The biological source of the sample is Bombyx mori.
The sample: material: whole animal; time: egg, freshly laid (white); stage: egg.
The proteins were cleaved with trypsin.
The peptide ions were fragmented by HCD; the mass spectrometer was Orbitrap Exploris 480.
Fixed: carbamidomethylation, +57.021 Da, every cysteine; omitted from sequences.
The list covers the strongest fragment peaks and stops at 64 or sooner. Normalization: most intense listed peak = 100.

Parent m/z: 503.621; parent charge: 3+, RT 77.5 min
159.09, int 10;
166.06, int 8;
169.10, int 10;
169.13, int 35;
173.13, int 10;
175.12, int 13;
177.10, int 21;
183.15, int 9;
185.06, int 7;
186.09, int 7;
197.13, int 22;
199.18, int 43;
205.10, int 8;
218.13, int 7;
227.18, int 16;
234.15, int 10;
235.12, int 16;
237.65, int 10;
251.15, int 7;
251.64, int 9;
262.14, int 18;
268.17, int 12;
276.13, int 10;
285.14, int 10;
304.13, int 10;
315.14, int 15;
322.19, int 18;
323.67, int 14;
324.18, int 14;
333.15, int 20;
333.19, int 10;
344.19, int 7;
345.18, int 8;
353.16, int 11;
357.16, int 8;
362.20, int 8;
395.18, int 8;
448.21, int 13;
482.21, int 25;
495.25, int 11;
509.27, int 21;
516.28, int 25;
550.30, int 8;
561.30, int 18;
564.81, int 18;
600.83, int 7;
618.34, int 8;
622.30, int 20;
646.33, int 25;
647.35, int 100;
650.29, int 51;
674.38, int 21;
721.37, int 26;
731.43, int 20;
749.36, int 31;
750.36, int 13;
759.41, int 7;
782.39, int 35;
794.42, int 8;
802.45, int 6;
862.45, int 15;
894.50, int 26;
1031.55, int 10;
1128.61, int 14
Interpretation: LPVAPHYLQETLK - probable
Calculated mass: 1507.8399 Da; Bond coverage: 5 of 12; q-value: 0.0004; Protein: Cuticle protein (A0A8R2M2Z9); Residues: 113-125; Organism: Bombyx mori; Observed mass: 1507.841 Da; Order taken from the database: L1-A4, Q9-K13
Peak annotations: a2 at 183.15, y8^2 at 516.28, y9^2 at 564.81, y5 at 618.34, y6 at 731.43, y7 at 894.50, y8 at 1031.55, y9 at 1128.61